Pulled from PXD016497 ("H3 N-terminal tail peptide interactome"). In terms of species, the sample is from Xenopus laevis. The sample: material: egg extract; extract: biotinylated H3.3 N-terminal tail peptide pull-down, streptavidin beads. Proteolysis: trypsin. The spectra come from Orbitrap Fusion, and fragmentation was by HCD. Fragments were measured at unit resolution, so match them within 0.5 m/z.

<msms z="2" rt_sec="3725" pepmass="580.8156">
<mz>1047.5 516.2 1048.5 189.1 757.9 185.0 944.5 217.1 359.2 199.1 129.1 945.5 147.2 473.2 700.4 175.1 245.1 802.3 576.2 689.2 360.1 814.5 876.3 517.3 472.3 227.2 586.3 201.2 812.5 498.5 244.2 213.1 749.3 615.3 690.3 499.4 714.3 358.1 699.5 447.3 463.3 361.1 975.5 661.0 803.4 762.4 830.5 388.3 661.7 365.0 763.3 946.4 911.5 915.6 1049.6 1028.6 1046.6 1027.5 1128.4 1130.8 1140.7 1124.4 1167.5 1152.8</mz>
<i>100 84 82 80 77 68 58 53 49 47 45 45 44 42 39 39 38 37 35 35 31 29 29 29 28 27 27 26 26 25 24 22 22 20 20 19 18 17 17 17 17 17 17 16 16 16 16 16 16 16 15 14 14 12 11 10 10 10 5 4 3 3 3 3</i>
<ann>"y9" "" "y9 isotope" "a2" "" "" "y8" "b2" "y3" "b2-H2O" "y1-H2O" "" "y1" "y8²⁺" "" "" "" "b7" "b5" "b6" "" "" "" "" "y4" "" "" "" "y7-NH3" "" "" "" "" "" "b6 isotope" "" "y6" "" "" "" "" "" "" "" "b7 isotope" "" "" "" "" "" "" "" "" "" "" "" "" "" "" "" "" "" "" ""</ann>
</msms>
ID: ICDDELILVK
Estimated confidence: 99%
Not ruled out: none found
Modified residues: none
Elemental formula: C51H89N11O17S
Precursor error: +0.7 ppm
Matched intensity: 44%
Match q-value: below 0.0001
Precursor neutral mass: 1159.617 Da
Residues the ladder does not order: L8-V9